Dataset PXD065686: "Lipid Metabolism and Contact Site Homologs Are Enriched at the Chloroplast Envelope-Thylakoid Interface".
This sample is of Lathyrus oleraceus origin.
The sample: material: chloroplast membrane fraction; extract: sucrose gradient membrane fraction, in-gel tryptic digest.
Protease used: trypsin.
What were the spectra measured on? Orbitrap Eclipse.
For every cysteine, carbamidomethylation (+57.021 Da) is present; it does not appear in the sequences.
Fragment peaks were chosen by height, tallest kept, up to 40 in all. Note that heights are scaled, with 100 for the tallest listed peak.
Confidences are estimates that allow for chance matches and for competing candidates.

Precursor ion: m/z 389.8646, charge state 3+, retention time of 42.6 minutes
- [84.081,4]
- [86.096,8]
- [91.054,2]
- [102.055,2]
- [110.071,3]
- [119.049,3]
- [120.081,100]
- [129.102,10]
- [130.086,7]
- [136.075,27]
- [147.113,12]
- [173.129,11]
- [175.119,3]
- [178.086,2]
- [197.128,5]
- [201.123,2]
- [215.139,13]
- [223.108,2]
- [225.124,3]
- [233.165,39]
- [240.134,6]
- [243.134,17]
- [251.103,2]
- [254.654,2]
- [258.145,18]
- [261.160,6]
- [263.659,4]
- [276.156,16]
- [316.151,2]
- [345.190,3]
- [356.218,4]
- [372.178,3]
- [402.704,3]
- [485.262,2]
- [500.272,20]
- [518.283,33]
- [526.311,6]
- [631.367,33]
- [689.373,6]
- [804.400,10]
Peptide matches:
1) YSLDYHTIR (prob. 99%)
Calculated monoisotopic mass: 1166.5720 Da; Intensity explained: 17%; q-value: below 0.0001; Protein: 7-hydroxymethyl chlorophyll a reductase, chloroplastic (KIW84_063495, A0A9D4W7U2); Protein positions: 404-412; Order taken from the database: Y1-S2, H6-I8
Matched peaks:
136.075  Imm-Y
804.400  y6
86.096  Imm-L/I
526.311  y4
689.373  y5
263.659  y4 2+
345.190  y5 2+
175.119  y1
110.071  Imm-H
402.704  y6 2+
223.108  a2
254.654  y4-H2O 2+
251.103  b2